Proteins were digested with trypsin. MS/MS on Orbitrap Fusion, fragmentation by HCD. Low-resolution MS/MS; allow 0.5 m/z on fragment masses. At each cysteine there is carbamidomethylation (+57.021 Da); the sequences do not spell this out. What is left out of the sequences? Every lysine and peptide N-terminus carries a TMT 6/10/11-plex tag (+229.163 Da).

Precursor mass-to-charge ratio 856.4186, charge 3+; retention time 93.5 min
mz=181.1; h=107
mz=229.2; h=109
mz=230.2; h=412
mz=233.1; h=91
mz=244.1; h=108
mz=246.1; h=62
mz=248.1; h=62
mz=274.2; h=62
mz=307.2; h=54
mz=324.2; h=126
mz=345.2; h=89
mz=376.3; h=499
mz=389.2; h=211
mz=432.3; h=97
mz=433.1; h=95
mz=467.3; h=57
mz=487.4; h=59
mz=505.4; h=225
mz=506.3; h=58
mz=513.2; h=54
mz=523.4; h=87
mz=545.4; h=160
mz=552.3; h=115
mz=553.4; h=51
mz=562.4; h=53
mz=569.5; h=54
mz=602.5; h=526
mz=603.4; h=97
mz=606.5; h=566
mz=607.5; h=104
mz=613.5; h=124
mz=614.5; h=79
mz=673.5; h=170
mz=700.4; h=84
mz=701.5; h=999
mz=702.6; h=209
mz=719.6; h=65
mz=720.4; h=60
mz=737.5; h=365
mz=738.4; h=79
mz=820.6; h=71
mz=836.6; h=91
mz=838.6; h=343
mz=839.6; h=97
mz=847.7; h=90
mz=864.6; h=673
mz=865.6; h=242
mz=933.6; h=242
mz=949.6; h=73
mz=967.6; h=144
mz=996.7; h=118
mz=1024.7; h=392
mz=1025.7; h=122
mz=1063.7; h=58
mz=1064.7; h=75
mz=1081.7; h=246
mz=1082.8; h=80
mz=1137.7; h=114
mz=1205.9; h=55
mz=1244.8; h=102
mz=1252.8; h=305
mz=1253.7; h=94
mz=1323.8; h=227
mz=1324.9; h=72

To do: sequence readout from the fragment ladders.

The neutral mass calculated from the precursor m/z 856.4186 and charge 3+ is 2566.234 Da.

y series, read from the C-terminus, starting from water plus a proton (19.018):
y1 376.3: +357.3 = K(+229.16)
y2 505.4: +129.1 = E
y3 606.5: +101.1 = T
y4 737.5: +131.0 = M
y5 838.6: +101.1 = T
y6 967.6: +129.0 = E
y7 1081.7: +114.1 = N
y8 1244.8: +163.1 = Y
How far from the last y ion to MH+? 1322.4 = a gap that this step does not resolve

b ions read from the N-terminal end; the starting point is a proton (1.007):
b1 345.2: +344.2 = D with the terminal +229.16
b2 432.3: +87.1 = S
b3 545.4: +113.1 = L/I
b4 602.5: +57.1 = G
b5 701.5: +99.0 = V
b6 864.6: +163.1 = Y
b7 1024.7: +160.1 = C(+57.02)
b8 1137.7: +113.0 = L/I
b9 1252.8: +115.1 = D
b10 1323.8: +71.0 = A

Answer: the peptide is DSLGVYCIDAYNETMTEK, with calculated mass 2566.234 Da. Caveat: nothing in these steps tells L from I.

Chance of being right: 0.99
Labelled peaks: b(5)+ = 701.5 | b(6)+ = 864.6 | y(3)+ = 606.5 | b(4)+ = 602.5 | y(1)+ = 376.3 | b(7)+ = 1024.7 | y(4)+ = 737.5 | y(5)+ = 838.6 | b(9)+ = 1252.8 | y(7)+ = 1081.7 | b(10)+ = 1323.8 | y(2)+ = 505.4 | b(5)+ iso1 = 702.6 | a(5)+ = 673.5 | b(3)+ = 545.4 | y(6)+ = 967.6 | b(7)+ iso1 = 1025.7 | b(8)+ = 1137.7 | y(3)+ iso1 = 607.5 | y(8)+ = 1244.8 | b(2)+ = 432.3 | b(4)+ iso1 = 603.4 | y(5)+ iso1 = 839.6 | b(9)+ iso1 = 1253.7 | a(6)+ = 836.6 | b(1)+ = 345.2 | y(7)+ iso1 = 1082.8 | y(4)+ iso1 = 738.4 | y(7)-NH3+ = 1064.7 | y(6)-H2O+ = 949.6 | b(10)+ iso1 = 1324.9 | y(5)-H2O+ = 820.6 | y(4)-H2O+ = 719.6 | y(2)-H2O+ = 487.4 | y(7)-H2O+ = 1063.7 | y(2)+ iso1 = 506.3 | b(8)++ = 569.5